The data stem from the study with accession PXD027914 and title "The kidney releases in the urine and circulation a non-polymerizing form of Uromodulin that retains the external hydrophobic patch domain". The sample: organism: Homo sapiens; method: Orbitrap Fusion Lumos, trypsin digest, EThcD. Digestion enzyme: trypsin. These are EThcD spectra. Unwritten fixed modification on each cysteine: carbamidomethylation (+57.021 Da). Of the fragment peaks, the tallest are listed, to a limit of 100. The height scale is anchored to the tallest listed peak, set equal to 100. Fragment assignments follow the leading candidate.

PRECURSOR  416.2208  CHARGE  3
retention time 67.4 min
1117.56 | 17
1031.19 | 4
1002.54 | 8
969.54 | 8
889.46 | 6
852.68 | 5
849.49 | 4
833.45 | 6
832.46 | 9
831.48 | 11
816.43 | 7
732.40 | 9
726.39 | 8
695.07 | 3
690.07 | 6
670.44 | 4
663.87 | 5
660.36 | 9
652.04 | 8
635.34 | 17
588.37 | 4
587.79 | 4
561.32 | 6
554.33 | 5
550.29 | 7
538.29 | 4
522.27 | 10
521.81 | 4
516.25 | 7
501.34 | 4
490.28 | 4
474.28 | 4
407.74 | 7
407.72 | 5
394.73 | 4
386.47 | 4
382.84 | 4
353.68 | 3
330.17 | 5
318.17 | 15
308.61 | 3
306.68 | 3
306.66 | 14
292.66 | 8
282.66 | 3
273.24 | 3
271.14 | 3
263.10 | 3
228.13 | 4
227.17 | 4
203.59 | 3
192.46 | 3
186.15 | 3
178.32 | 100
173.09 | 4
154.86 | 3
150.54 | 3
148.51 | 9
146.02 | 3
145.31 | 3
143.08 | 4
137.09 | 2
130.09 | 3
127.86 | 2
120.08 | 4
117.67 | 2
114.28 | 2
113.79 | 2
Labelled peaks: 538.29 = y4; 635.34 = y5 +P; 318.17 = y5(2+); 550.29 = y9(2+); 522.27 = z4; 732.40 = z6 +LP; 831.48 = z7 +V; 263.10 = b2 +FD; 306.66 = b5(2+) +HVL; 516.25 = c4; 726.39 = c6 +LP; 889.46 = c7 +Y; 1002.54 = c8 +I; 1117.56 = c9 +D; 130.09 = y1-NH3; 969.54 = z8+H; 120.08 = imm(F)
Possible identities:
  FDHVLPYIDK - 99%
PTMs: none | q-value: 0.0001 | Measured neutral mass: 1245.641 Da